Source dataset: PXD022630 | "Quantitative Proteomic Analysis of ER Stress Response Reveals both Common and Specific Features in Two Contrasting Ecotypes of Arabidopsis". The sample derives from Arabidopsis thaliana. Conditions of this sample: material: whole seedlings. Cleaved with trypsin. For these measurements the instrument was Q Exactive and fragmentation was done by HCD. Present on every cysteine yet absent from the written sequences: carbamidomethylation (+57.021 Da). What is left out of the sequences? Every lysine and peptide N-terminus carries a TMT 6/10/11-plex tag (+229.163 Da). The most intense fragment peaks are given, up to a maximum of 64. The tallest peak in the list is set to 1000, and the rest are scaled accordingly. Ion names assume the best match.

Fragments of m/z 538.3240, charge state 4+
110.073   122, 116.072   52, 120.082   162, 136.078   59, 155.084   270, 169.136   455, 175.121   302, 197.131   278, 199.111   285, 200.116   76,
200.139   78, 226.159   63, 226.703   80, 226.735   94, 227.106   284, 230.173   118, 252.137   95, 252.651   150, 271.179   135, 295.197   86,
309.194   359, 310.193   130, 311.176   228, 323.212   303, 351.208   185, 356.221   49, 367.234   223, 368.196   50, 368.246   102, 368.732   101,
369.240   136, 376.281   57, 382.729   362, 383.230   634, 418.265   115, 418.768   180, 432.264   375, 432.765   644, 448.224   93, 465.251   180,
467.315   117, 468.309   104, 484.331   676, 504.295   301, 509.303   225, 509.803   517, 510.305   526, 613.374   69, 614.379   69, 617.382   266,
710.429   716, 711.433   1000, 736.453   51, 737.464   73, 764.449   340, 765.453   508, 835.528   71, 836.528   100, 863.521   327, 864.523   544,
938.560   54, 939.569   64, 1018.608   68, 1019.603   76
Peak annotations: y1 = 175.121, y4 = 484.331, y5 = 613.374, y6 = 710.429, b1 = 367.234, b2 = 504.295, b2(2+) = 252.651, b3 = 617.382, b3(2+) = 309.194, b4 = 764.449, b4(2+) = 382.729, b5 = 863.521, b5(2+) = 432.264, b7(2+) = 509.303, y2-NH3 = 271.179, y9-NH3 = 1019.603, y9-NH3(2+) = 510.305, a4 = 736.453, a5 = 835.528, int(PG) = 155.084, int(VP-CO) = 169.136, int(VP) = 197.131, int(PE-CO) = 199.111, int(PE) = 227.106, int(PGP) = 252.137, int(PVN) = 311.176, int(VPGP) = 351.208, int(GPVN) = 368.196, int(PGPVN) = 465.251, imm H = 110.073, imm F = 120.082, cleaved tag = 230.173, int(PE-CO) M+1 = 200.116
Interpretation: HHLFVPGPVNIPEPVIR
Chance of being right: 99%
PTMs: only the fixed ones
Chemical formula: C99[13C]4H161N26[15N]O23
Share of listed intensity explained: 57%
Backbone bonds with an ion: 10 of 16
Neutral mass: 2149.267 Da
Residues the ladder does not order: P6-G7, P8-I11, P14-I16